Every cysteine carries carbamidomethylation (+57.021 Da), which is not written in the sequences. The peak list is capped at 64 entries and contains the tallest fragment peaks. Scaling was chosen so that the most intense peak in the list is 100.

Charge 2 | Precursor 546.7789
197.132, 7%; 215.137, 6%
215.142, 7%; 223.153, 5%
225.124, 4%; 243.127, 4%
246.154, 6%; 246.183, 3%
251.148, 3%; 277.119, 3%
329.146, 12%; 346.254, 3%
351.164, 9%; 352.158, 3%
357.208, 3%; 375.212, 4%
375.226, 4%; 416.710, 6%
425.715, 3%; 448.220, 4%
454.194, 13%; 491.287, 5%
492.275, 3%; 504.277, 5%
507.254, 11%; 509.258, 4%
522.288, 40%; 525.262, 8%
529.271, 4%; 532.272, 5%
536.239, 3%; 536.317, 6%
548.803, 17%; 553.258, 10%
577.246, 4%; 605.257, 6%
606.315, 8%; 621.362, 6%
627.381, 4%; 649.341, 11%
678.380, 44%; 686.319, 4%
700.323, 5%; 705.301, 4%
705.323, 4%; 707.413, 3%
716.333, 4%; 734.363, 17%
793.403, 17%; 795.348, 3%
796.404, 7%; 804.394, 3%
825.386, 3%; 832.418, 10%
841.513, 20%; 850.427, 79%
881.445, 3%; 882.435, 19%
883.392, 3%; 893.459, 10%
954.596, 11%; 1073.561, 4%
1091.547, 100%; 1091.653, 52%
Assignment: EIGDGVFEVK [almost certain, 99%]
PTMs: none
Monoisotopic mass: 1091.5499 Da
Bond coverage: 7 of 9
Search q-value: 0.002
Species: Akkermansia muciniphila
Order taken from the database: E1-I2, V9-K10
Annotated peaks:
mz,ion
215.137,a2
225.124,b2-H2O
246.183,y2
329.146,internal GDGV
357.208,y3-H2O
375.226,y3
416.710,y8-H2O²⁺
425.715,y8²⁺
454.194,b5-H2O
504.277,y4-H2O
522.288,y4
553.258,b6-H2O
621.362,y5
678.380,y6
700.323,b7-H2O
793.403,y7
832.418,y8-H2O
850.427,y8

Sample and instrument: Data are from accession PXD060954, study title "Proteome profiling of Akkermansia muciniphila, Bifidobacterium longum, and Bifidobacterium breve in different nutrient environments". Material from Akkermansia muciniphila ATCC BAA-835 was analysed. Recorded for this sample: strain: ATCC BAA-835; treatment: monoculture; medium: BHI base medium; material: cell pellet; time: 24 h. Digestion protease: trypsin. The mass spectrometer was timsTOF Pro.